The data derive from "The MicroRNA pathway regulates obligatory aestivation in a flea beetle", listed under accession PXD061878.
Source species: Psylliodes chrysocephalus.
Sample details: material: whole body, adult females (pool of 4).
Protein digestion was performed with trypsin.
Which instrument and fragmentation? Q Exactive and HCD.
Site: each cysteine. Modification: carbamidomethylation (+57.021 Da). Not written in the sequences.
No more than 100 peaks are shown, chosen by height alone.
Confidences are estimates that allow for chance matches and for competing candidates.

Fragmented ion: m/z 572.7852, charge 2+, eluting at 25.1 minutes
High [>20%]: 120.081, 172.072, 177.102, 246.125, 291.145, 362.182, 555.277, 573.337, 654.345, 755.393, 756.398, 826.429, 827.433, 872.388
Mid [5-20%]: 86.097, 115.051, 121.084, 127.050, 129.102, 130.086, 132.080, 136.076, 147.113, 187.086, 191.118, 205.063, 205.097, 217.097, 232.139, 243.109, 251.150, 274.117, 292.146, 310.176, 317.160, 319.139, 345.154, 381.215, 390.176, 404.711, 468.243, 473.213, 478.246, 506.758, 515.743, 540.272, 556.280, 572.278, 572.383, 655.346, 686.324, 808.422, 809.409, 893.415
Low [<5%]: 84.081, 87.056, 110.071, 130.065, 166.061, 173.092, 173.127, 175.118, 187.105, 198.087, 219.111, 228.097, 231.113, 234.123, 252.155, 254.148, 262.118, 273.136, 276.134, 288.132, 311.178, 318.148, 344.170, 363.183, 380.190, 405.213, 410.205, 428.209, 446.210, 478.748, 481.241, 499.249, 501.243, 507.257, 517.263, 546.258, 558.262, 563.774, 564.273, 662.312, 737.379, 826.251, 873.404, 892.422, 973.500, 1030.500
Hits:
1) GGGFATVSSAYK: 99%
Elemental formula: C51H77N13O17
Error: -0.2 ppm
Cleavages seen: 10 of 11
Protein match: Myosin heavy chain, muscle (PSYICH_LOCUS1747, A0A9P0CBR1)
Residues: 640-651
Organism: Psylliodes chrysocephalus
Ion assignments: 147.113 y1; 310.176 y2; 381.215 y3; 468.243 y4; 555.277 y5; 654.345 y6; 755.393 y7; 826.429 y8; 973.500 y9; 115.051 b2; 172.072 b3; 319.139 b4; 390.176 b5; 129.102 y1-18; 130.086 y1-17; 737.379 y7-18; 808.422 y8-18; 809.409 y8-17; 404.711 y8-18^2; 478.246 y9-18^2; 506.758 y10-18^2; 473.213 b6-18; 87.056 a2; 291.145 a4; 362.182 a5; 563.774 p-18^2; 173.092 internal-AT; 177.102 internal-GF-28; 191.118 internal-FA-28; 205.097 internal-GF; 219.111 internal-FA; 262.118 internal-GGF; 276.134 internal-GFA; 84.081 K-17 immonium; 120.081 F immonium; 136.076 Y immonium; 121.084 F immonium iso1; 292.146 a4 iso1; 311.178 y2 iso1; 363.183 a5 iso1; 405.213 y8-18^2 iso1; 478.748 y9-18^2 iso1; 507.257 y10-18^2 iso1; 556.280 y5 iso1; 564.273 p-18^2 iso1; 655.346 y6 iso1; 756.398 y7 iso1; 827.433 y8 iso1